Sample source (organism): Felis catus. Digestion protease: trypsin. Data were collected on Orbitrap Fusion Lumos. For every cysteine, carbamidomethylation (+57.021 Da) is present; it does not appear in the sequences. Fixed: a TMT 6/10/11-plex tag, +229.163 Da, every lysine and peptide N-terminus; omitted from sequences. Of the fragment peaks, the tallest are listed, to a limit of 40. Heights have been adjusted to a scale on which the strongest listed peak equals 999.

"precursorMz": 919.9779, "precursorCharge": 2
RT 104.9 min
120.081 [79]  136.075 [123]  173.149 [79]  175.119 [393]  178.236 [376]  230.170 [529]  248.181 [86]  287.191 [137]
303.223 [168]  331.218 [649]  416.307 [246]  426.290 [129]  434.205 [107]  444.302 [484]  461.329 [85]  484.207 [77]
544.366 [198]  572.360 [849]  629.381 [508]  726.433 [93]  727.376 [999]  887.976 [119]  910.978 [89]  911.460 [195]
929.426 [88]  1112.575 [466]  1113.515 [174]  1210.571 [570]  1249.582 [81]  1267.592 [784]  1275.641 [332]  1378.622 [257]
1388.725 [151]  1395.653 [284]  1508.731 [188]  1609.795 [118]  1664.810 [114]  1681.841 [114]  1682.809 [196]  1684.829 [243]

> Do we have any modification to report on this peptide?
None to report.

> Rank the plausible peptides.
* TIQGPPSSDYIFER (firm, 99%)

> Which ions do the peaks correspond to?
immonium F: 120.08
immonium Y: 136.08
y1: 175.12
intact tag: 230.17
a1: 303.22
b1: 331.22
a2: 416.31
b2-H2O: 426.29
y3-NH3: 434.21
b2: 444.30
internal PPSSD: 484.21
a3: 544.37
b3: 572.36
b4: 629.38
b5: 726.43
y5: 727.38
prec-H2O 2+: 910.98
prec-NH3 2+: 911.46
y7: 929.43
b9: 1112.58
y9: 1113.52
y10: 1210.57
y11-H2O: 1249.58
y11: 1267.59
b10: 1275.64
y12-NH3: 1378.62
b11: 1388.73
y12: 1395.65
y13: 1508.73

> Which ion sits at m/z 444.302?
At m/z 444.302: b2, corresponding to the first 2 residues (TI), charge 1+.